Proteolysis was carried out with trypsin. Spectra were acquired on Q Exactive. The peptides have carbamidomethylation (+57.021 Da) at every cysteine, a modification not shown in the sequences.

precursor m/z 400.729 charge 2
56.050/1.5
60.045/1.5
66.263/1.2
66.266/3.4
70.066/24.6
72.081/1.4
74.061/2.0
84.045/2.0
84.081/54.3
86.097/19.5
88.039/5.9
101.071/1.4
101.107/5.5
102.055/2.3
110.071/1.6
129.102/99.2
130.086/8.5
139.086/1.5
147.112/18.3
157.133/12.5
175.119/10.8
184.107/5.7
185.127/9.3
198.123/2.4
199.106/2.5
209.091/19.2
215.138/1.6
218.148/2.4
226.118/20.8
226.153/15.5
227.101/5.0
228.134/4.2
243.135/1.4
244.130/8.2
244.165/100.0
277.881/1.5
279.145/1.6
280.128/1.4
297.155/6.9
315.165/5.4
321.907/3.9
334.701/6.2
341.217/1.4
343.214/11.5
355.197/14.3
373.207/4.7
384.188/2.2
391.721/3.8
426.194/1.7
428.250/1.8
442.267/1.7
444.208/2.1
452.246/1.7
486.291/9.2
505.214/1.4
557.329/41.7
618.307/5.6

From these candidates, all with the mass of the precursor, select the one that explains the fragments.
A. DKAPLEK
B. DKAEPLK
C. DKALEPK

Answer C: DKALEPK.

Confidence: high, 99%
Interpreted peaks: 70.07 (P immonium), 84.05 (E-18 immonium), 84.08 (K-17 immonium), 86.10 (L/I immonium), 88.04 (a1), 101.11 (K immonium), 102.06 (E immonium), 129.10 (y1-18), 130.09 (y1-17), 147.11 (y1), 157.13 (internal AL-28), 185.13 (internal AL), 215.14 (internal LE-28), 226.12 (b2-18), 226.15 (y2-18), 227.10 (b2-17), 243.14 (internal LE), 244.13 (b2), 244.17 (y2), 279.15 (b5(2+)), 297.16 (b3-18), 315.17 (b3), 334.70 (y6-17(2+)), 343.21 (y6(2+)), 355.20 (y3-18), 373.21 (y3), 391.72 (precursor-18(2+)), 428.25 (b4), 442.27 (internal KALE), 486.29 (y4), 557.33 (y5)